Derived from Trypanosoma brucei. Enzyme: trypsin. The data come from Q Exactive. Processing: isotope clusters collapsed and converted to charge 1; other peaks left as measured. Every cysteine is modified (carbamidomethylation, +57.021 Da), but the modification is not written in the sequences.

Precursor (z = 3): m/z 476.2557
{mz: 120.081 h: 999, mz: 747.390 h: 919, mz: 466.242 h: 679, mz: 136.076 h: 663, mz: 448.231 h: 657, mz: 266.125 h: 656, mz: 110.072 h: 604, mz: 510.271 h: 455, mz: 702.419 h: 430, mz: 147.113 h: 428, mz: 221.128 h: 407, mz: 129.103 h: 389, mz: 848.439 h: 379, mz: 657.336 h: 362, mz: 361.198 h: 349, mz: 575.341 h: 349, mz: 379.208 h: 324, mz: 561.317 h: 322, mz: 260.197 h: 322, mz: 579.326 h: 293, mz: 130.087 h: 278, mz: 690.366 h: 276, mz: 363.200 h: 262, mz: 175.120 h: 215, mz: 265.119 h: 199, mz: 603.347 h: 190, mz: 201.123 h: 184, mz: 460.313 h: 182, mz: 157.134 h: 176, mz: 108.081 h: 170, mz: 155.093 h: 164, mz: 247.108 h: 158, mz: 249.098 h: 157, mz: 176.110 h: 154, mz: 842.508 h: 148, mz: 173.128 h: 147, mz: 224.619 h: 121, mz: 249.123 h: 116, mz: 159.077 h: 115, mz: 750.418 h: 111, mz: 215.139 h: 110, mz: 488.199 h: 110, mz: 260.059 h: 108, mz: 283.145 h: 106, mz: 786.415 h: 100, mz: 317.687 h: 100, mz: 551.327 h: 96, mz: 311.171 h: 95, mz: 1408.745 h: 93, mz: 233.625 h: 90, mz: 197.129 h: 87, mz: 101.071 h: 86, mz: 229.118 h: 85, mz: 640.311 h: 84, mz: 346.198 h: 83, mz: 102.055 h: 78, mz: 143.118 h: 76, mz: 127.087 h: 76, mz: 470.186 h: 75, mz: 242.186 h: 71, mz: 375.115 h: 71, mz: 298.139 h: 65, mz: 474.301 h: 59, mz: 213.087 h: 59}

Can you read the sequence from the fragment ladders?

Converting the precursor at m/z 476.2557 (3+) to neutral mass gives 1425.745 Da.

We read the y series from the C-terminus, starting from water plus a proton (19.018):
y1 147.113: +128.095 = K
y2 260.197: +113.084 = L/I
y4 460.313: +200.116 = perhaps L/I + S, or T + V (order unknown)
y5 575.341: +115.028 = D
y6 690.366: +115.025 = D
y7 747.390: +57.024 = G
y8 848.439: +101.049 = T
From the last y ion to the intact peptide (MH+): 578.31 = a gap, left open

b-ion series, N-terminus onward, starting at 1.007 (a proton):
b2 266.125: +265.118 = perhaps H + Q (order unknown)
b3 379.208: +113.083 = L/I
b4 466.242: +87.034 = S
b5 579.326: +113.084 = L/I

Combined: [gap 265.118]LSLTGDD[gap 200.116]LK. These steps give only the mass of each gap. Read L as L or I.

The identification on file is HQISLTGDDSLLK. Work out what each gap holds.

The gap of 265.118 is HQ, calculated 265.117.
The gap of 200.116 is SL, calculated 200.116.
The peptide's calculated mass is 1425.746 Da.

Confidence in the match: 99%
What each peak is: 747.39 -> y7 | 466.24 -> b4 | 448.23 -> b4-18 | 266.13 -> b2 | 110.07 -> Imm-H | 147.11 -> y1 | 129.10 -> y1-18 | 848.44 -> y8 | 361.20 -> b3-18 | 575.34 -> y5 | 379.21 -> b3 | 561.32 -> b5-18 | 260.20 -> y2 | 579.33 -> b5 | 130.09 -> y1-17 | 690.37 -> y6 | 201.12 -> internal IS | 460.31 -> y4 | 249.10 -> b2-17 | 173.13 -> internal IS-28 | 224.62 -> b4-18^2+ | 159.08 -> internal TG | 215.14 -> internal LT | 551.33 -> a5 | 233.63 -> b4^2+ | 197.13 -> internal LT-18 | 101.07 -> Imm-Q | 242.19 -> y2-18 | 375.12 -> internal GDDS